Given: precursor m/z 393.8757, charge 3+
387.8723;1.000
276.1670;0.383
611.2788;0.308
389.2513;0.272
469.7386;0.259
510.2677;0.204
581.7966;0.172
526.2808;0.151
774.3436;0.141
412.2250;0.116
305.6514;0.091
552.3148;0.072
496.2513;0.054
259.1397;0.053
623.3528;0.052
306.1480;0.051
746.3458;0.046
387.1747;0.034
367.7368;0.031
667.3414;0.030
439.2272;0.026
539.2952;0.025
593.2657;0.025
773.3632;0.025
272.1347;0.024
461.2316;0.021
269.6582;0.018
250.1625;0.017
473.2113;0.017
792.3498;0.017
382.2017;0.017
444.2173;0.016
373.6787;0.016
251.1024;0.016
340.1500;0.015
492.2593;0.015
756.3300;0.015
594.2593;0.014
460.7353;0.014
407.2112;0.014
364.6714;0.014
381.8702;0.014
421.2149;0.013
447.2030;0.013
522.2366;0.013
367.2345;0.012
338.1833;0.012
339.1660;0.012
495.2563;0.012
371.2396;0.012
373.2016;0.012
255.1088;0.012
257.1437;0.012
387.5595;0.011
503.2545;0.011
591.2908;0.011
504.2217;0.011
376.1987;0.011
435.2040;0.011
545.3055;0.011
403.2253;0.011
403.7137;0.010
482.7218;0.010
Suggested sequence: QLDRDYITR
Confidence in the match: 99%
Competing matches: nothing close
PTMs: none
Monoisotopic mass: 1178.6044 Da
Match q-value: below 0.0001
Taxon: Myxococcus xanthus
Neutral mass: 1178.605 Da
Fragment ions:
ion	m/z
b4++	257.1437
y2-NH3	259.1397
int. DR	272.1347
y2	276.1670
b5-H2O++	305.6514
b3-H2O	339.1660
b3-NH3	340.1500
y3-H2O	371.2396
parent-H2O+++	387.8723
y3	389.2513
y6-NH3++	403.7137
y6++	412.2250
b7-NH3++	444.2173
y7-H2O++	460.7353
y7++	469.7386
b4-NH3	496.2513
b8++	503.2545
y8++	526.2808
y4	552.3148
b5-NH3	611.2788
y5	667.3414
b6-H2O	773.3632
b6-NH3	774.3436

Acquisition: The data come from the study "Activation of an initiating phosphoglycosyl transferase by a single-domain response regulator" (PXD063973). Sample: Myxococcus xanthus DK 1622. Cells grown exponentially in 1% CTT broth; whole-cell SLS lysis, trypsin digest and DIA, or biotin labelling, streptavidin pull-down and on-bead digest with DDA; nanoLC C18, Orbitrap Exploris 480, HCD. Recorded for this sample: strain: DK1622 background; material: cells. Enzyme: trypsin. Instrument: Orbitrap Exploris 480 (fragmentation by HCD).